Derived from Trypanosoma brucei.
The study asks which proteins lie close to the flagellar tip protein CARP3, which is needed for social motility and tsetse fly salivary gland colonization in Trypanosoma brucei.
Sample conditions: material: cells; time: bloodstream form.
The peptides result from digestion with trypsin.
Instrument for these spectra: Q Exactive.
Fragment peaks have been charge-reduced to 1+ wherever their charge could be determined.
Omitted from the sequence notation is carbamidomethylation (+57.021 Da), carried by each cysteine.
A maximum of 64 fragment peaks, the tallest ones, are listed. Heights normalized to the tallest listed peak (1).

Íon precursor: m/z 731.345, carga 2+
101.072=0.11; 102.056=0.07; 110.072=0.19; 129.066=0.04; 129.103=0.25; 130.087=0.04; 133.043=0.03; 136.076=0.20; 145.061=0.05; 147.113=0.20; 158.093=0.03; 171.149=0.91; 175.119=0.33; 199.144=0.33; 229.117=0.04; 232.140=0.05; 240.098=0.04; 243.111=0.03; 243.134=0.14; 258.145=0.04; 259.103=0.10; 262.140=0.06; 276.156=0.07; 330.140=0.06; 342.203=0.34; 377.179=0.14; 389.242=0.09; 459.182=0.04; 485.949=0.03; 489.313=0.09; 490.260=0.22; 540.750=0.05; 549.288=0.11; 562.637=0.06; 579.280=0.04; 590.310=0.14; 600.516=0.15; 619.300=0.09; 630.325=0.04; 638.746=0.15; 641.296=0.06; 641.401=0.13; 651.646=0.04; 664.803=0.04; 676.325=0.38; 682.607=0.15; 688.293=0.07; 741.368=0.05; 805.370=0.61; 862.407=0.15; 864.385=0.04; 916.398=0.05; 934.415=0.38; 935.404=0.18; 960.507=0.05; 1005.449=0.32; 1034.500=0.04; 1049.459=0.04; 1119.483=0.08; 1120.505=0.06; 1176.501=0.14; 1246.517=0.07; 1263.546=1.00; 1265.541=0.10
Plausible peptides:
1) VVSGNAEEGELSDR - secure, 99%
Elemental formula: C58H96N18O26 | Intensity explained: 59% | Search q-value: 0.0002 | Species: Trypanosoma brucei | Measured neutral mass: 1460.675 Da
Fragment matches: 1263.546 = y12, 171.149 = a2, 805.370 = y7, 676.325 = y6, 934.415 = y8, 175.119 = y1, 199.144 = b2, 1005.449 = y9, 490.260 = y4, 1176.501 = y11, 377.179 = y3, 243.134 = internal-EL, 259.103 = internal-SGN, 619.300 = y5, 1119.483 = y10, 1246.517 = y12-NH3, 102.056 = imm(E), 330.140 = internal-SGNA, 145.061 = internal-SG, 916.398 = y8-H2O, 158.093 = y1-NH3, 243.111 = internal-GNA